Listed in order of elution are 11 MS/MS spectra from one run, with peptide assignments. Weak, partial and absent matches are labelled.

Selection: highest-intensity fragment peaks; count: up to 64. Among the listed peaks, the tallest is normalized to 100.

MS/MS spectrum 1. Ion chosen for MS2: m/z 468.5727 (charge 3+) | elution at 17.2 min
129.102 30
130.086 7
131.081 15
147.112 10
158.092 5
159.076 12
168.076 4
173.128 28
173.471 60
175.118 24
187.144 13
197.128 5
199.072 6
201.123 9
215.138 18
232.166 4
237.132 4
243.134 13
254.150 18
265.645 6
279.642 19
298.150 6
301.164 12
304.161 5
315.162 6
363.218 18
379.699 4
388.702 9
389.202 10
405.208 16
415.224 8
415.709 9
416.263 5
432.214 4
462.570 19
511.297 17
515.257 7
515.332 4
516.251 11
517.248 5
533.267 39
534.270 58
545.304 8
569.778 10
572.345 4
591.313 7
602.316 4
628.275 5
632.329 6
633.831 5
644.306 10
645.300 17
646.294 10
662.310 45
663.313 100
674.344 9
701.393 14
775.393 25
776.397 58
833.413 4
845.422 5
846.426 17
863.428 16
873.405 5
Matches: unidentified

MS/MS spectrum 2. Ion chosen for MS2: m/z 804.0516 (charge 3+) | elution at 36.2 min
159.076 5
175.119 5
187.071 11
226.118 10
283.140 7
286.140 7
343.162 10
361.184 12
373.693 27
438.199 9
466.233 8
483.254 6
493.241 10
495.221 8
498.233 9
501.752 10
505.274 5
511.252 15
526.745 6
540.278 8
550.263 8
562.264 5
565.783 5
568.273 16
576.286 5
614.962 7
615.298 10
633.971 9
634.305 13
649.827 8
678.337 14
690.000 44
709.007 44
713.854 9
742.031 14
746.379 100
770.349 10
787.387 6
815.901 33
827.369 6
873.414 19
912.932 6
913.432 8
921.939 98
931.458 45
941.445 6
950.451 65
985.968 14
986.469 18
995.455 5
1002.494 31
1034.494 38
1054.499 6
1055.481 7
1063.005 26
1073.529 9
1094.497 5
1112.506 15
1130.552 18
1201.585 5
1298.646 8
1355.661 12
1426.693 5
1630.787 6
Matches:
  K[Carboxymethyl]RPDEVPDAGPM[Oxidation]KTNSTNNHK, probability 25%
  K[Carboxymethyl]RPDEVPDAGP[Oxidation]MKTNSTNNHK, probability 5%
The fragments leave the site open.
Ions assigned (best match): 495.221 [y4-NH3], 498.233 [b8 2+], 562.264 [b10 2+], 941.445 [b17-NH3 2+], 1034.494 [y19 2+], 1055.481 [b19-NH3 2+], 1112.506 [y20 2+]

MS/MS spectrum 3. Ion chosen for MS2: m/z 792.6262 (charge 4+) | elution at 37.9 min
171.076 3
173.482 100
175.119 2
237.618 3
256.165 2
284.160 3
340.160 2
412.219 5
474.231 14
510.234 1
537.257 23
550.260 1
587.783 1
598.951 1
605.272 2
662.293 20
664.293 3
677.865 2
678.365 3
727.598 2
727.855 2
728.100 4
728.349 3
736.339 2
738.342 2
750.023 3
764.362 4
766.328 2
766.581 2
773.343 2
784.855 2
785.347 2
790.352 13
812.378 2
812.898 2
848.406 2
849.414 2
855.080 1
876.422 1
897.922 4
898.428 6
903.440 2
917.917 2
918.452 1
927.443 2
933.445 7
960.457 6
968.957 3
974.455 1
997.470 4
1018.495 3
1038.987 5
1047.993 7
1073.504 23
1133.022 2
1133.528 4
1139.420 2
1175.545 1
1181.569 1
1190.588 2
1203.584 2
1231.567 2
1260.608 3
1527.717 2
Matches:
  GGAGPP[Oxidation]GPEGGKGPAGP[Oxidation]PGPP[Oxidation]GAAGTP[Oxidation]GLQGMP[Oxidation]GER, probability 35%
  GGAGPP[Oxidation]GPEGGKGPAGP[Oxidation]P[Oxidation]GPPGAAGTP[Oxidation]GLQGMP[Oxidation]GER, probability 25%
  GGAGPP[Oxidation]GPEGGKGPAGPP[Oxidation]GP[Oxidation]PGAAGTP[Oxidation]GLQGMP[Oxidation]GER, probability 10%
The fragments leave the site open.
Ions assigned (best match): 171.076 [internal-P[Oxidation]G], 175.119 [y1], 237.618 [y4 2+], 284.160 [internal-P[Oxidation]GL], 340.160 [b5], 412.219 [internal-P[Oxidation]GLQ], 474.231 [y4], 510.234 [b7], 537.257 [y10 2+], 587.783 [y11 2+], 605.272 [y5], 662.293 [y6], 736.339 [b9], 764.362 [b19 2+], 790.352 [y7], 812.378 [y17-NH3 2+], 812.898 [b20 2+], 849.414 [y18 2+], 897.922 [b22 2+], 898.428 [b22 2+ iso1], 903.440 [y8], 933.445 [b23 2+], 960.457 [y9], 968.957 [b24 2+], 974.455 [y21-NH3 2+], 997.470 [b25 2+], 1018.495 [y22 2+], 1038.987 [b26-H2O 2+], 1047.993 [b26 2+], 1073.504 [y10], 1133.022 [b28 2+], 1133.528 [b28 2+ iso1], 1203.584 [b15], 1231.567 [y12], 1260.608 [b16], 1527.717 [b19]

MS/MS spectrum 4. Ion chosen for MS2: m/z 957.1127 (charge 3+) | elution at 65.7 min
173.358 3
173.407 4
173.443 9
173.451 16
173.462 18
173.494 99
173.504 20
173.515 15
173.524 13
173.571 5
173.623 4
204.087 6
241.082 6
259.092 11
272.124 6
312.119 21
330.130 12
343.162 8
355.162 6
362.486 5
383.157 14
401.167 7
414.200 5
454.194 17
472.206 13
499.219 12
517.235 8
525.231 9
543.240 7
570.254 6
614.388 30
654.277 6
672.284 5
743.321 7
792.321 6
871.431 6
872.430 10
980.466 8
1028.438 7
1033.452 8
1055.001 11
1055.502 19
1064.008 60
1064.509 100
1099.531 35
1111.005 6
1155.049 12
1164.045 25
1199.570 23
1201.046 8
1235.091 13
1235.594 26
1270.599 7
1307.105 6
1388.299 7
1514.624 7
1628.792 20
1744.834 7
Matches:
  EEAAAAEAPASQN[Deamidated]GEELDNLEDPEKLK, probability 80%
Ions assigned: 241.082 [b2-H2O], 259.092 [b2], 272.124 [internal-EAA], 312.119 [b3-H2O], 330.130 [b3], 343.162 [internal-LDN], 383.157 [b4-H2O], 401.167 [b4], 454.194 [b5-H2O], 472.206 [b5], 499.219 [internal-PASQN[Deamidated]], 525.231 [b6-H2O], 543.240 [b6], 614.388 [y5], 654.277 [b7-H2O], 672.284 [b7], 743.321 [b8], 872.430 [y15 2+], 1055.001 [y19-H2O 2+], 1055.502 [y19-NH3 2+], 1064.008 [y19 2+], 1064.509 [y19 2+ iso1], 1099.531 [y20 2+], 1155.049 [y21-H2O 2+], 1164.045 [y21 2+], 1199.570 [y22 2+], 1235.091 [y23 2+], 1235.594 [y23 2+ iso1], 1270.599 [y24 2+], 1628.792 [y14]

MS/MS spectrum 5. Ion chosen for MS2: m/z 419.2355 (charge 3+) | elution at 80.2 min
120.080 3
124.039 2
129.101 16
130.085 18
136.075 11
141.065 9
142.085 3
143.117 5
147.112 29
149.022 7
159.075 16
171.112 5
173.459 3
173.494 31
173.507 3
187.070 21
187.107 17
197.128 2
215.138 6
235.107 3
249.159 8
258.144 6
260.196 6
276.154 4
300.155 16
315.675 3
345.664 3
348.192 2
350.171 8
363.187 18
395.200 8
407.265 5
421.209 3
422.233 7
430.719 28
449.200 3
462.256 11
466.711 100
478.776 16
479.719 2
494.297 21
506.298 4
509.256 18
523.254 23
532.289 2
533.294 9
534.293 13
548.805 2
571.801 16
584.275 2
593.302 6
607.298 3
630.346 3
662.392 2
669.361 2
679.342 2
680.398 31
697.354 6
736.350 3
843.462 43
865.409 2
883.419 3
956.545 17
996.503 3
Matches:
  LGELYK[Carboxymethyl]SFIK, probability 75%
Ions assigned: 120.080 [Imm-F], 129.101 [y1-H2O], 130.085 [y1-NH3], 136.075 [Imm-Y], 143.117 [a2], 147.112 [y1], 171.112 [b2], 260.196 [y2], 300.155 [b3], 348.192 [internal-SFI], 407.265 [y3], 421.209 [internal-K[Carboxymethyl]SF], 422.233 [y6 2+], 478.776 [y7 2+], 494.297 [y4], 534.293 [y8-H2O 2+], 584.275 [internal-YK[Carboxymethyl]SF], 662.392 [y5-H2O], 680.398 [y5], 843.462 [y6], 956.545 [y7], 996.503 [b8]

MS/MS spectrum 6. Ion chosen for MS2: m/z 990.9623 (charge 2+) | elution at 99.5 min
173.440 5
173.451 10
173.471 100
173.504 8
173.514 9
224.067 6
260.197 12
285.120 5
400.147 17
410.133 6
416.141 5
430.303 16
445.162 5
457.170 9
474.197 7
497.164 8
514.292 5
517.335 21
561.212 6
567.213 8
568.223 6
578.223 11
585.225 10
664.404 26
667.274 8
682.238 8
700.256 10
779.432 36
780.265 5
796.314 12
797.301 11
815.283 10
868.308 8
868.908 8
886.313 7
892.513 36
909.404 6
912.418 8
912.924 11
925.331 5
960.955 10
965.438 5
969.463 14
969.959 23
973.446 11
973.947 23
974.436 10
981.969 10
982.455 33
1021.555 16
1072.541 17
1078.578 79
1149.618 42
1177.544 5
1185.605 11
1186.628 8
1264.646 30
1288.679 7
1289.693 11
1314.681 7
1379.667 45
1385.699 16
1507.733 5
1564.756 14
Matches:
  RSGDGQ[Deamidated]DDAGELDFSGLLK, probability 90%
Elemental formula: C82H129N23O34; Backbone bonds with an ion: 11 of 18; Order not fixed by the main ion series: R1-Q6, G16-L17, L18-K19
Ions assigned: 260.197 [y2], 430.303 [y4], 517.335 [y5], 585.225 [b6-NH3], 664.404 [y6], 700.256 [b7-NH3], 779.432 [y7], 796.314 [b16-NH3 2+], 815.283 [b8-NH3], 886.313 [b9-NH3], 892.513 [y8], 909.404 [b18-NH3 2+], 982.455 [precursor-NH3 2+], 1021.555 [y9], 1078.578 [y10], 1149.618 [y11], 1264.646 [y12], 1379.667 [y13]

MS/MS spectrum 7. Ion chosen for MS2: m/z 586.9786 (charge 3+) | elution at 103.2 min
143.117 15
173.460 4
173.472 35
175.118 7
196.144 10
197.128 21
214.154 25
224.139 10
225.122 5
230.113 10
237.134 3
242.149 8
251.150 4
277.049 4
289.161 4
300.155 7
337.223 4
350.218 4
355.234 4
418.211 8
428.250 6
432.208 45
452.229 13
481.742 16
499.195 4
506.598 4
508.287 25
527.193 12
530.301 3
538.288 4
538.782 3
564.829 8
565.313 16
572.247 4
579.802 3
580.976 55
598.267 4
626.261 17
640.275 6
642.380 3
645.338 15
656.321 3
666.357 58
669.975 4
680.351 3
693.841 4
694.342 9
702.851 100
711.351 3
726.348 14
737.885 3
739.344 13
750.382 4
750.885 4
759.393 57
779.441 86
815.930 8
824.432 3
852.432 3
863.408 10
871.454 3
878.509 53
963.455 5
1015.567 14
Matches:
  QLLN[Deamidated]C[Carboxymethyl]LHVITLYNR, probability 99%
Elemental formula: C78H127N21O23S; Backbone bonds with an ion: 13 of 13; Order not fixed by the main ion series: none
Ions assigned: 175.118 [y1], 214.154 [a2], 224.139 [b2-H2O], 225.122 [b2-NH3], 237.134 [internal-HV], 242.149 [b2], 251.150 [internal-LH], 277.049 [internal-N[Deamidated]C[Carboxymethyl]], 289.161 [y2], 337.223 [b3-H2O], 350.218 [internal-LHV], 355.234 [b3], 432.208 [b7-H2O 2+], 452.229 [y3], 481.742 [b8-H2O 2+], 506.598 [y12 3+], 508.287 [y8 2+], 527.193 [internal-N[Deamidated]C[Carboxymethyl]LH], 538.288 [b9-H2O 2+], 564.829 [y9 2+], 565.313 [y4], 580.976 [precursor-H2O 3+], 645.338 [y10 2+], 666.357 [y5], 693.841 [y11-H2O 2+], 694.342 [y11-NH3 2+], 702.851 [y11 2+], 726.348 [b6-H2O], 750.382 [y12-H2O 2+], 750.885 [y12-NH3 2+], 759.393 [y12 2+], 779.441 [y6], 815.930 [y13 2+], 863.408 [b7-H2O], 878.509 [y7], 963.455 [b8-NH3], 1015.567 [y8]

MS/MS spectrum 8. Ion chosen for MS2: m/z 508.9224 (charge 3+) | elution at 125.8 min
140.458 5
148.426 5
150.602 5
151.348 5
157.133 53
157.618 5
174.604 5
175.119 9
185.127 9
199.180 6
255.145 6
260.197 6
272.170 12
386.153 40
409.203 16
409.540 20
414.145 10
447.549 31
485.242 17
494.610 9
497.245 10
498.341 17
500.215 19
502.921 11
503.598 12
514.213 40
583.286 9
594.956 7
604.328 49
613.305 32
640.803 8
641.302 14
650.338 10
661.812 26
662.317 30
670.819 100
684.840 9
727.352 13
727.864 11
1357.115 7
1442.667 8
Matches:
  AIDWVAFGEIIPR plus a calcium ion in place of two protons (+37.947 Da), site not determined, probability 90%
Ions assigned: 157.133 [a2], 175.119 [y1], 185.127 [b2], 255.145 [y2-NH3], 272.170 [y2], 409.203 [y10 3+], 409.540 [y10 3+ iso1], 447.549 [y11 3+], 485.242 [y12 3+], 498.341 [y4], 502.921 [precursor-H2O 3+], 613.305 [y10 2+], 661.812 [y11-H2O 2+], 662.317 [y11-NH3 2+], 670.819 [y11 2+], 727.352 [y12 2+]

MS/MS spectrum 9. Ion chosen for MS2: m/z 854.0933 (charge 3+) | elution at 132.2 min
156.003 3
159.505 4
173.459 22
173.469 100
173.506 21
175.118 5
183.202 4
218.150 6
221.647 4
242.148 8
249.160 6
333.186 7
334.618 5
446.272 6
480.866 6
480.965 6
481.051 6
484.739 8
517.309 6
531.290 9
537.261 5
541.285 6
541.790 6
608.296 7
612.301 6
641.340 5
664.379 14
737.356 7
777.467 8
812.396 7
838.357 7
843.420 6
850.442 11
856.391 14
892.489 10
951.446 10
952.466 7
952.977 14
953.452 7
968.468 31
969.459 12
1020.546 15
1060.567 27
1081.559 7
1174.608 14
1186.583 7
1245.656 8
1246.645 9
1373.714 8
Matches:
  YLYSATIDLNDGNVQDIFALASR isolated at M+1, probability 35%
  YLYSATIDLN[Deamidated]DGNVQDIFALASR, probability 30%
  YLYSATIDLNDGN[Deamidated]VQDIFALASR, probability 25%
A deamidated peptide is hard to tell from a heavier isotope of the unmodified one.
Ions assigned (best match): 175.118 [y1], 249.160 [a2], 333.186 [y3], 446.272 [y4], 517.309 [y5], 664.379 [y6], 777.467 [y7], 892.489 [y8], 1020.546 [y9]

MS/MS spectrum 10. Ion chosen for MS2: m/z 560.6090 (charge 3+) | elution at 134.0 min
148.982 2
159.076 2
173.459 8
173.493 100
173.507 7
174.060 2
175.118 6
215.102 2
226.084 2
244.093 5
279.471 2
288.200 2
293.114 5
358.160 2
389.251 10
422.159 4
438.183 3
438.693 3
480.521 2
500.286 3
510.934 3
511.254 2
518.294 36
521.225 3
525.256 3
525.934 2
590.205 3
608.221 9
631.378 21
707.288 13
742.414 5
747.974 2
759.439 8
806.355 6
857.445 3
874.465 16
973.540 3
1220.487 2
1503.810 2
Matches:
  N[Deamidated]AYEEVVDQLETLR, probability 98%
Elemental formula: C72H114N18O28; Backbone bonds with an ion: 9 of 13; Order not fixed by the main ion series: N1-E5
Ions assigned: 159.076 [a2], 175.118 [y1], 215.102 [internal-VD], 244.093 [internal-DQ], 288.200 [y2], 293.114 [internal-YE], 358.160 [internal-EEV], 389.251 [y3], 422.159 [internal-YEE], 500.286 [y4-H2O], 518.294 [y4], 521.225 [internal-YEEV], 590.205 [b5-H2O], 608.221 [b5], 631.378 [y5], 707.288 [b6], 742.414 [y6-NH3], 759.439 [y6], 806.355 [b7], 857.445 [y7-NH3], 874.465 [y7], 973.540 [y8]

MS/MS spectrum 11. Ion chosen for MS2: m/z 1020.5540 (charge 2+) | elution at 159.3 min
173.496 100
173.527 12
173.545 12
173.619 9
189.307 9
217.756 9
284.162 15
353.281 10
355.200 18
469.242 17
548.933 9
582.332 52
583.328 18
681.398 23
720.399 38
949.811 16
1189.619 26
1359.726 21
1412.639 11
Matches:
  [Formyl]-IAAANLVGIGLPSDPSELFK, probability 40%
Ions assigned: 284.162 [b3], 355.200 [b4], 469.242 [b5], 582.332 [b6], 681.398 [b7], 720.399 [y6], 1189.619 [y11], 1359.726 [y13]

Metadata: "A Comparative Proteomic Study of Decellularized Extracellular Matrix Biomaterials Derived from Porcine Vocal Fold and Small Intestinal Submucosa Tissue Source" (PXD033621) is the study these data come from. The sample was prepared from Sus scrofa. Sample details: material: vocal fold; treatment: native (not decellularized). Protease for the digest: trypsin. The spectra were recorded on Orbitrap Fusion.